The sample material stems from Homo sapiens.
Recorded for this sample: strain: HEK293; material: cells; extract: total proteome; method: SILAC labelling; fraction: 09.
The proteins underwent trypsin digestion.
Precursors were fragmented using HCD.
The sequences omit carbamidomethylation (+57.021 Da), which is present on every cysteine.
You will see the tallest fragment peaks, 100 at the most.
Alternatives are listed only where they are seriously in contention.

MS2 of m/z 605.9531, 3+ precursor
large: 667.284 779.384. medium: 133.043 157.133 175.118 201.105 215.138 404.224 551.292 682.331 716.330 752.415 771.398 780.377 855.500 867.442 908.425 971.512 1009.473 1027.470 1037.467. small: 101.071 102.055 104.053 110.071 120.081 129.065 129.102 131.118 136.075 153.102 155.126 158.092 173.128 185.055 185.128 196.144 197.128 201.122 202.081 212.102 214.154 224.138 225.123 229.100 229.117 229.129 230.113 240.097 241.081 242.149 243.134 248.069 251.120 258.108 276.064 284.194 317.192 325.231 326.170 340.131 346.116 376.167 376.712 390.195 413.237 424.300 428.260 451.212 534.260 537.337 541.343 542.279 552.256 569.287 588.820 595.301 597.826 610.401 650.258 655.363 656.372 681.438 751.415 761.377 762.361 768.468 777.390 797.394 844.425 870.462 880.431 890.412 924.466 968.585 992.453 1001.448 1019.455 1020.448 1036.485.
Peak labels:
175.118: y(1) +R
317.192: y(3) +AA
404.224: y(4) +S
551.292: y(5) +F
682.331: y(6) +M
779.384: y(7) +P
390.195: y(7)++
1036.485: y(9) +QE
451.212: b(3) +RMY
552.256: b(4) +T
667.284: b(5) +D
908.425: b(7) +IQ
1037.467: b(8) +E
158.092: y(1)-NH3
229.129: y(2)-NH3
534.260: y(5)-NH3
761.377: y(7)-H2O
650.258: b(5)-NH3
762.361: b(6)-H2O
890.412: b(7)-H2O
1019.455: b(8)-H2O
1020.448: b(8)-NH3
880.431: a(7)
1009.473: a(8)
201.105: internal-PM-CO
201.122: internal-DI-CO
212.102: internal-SAA-H2O
214.154: internal-IQ-CO
229.100: internal-PM
229.117: internal-DI
230.113: internal-SAA
240.097: internal-QE-H2O
242.149: internal-IQ
258.108: internal-QE
376.167: internal-PMF
101.071: Imm-Q
102.055: Imm-E
104.053: Imm-M
120.081: Imm-F
136.075: Imm-Y
First choice: RMYTDIQEPMFSAAR
Match confidence: 0.99
Elemental formula: C78H122N22O24S2; Calculated mass: 1814.8444 Da; Mass error: -3.8 ppm; Intensity explained: 52%; Backbone bonds with an ion: 11 of 14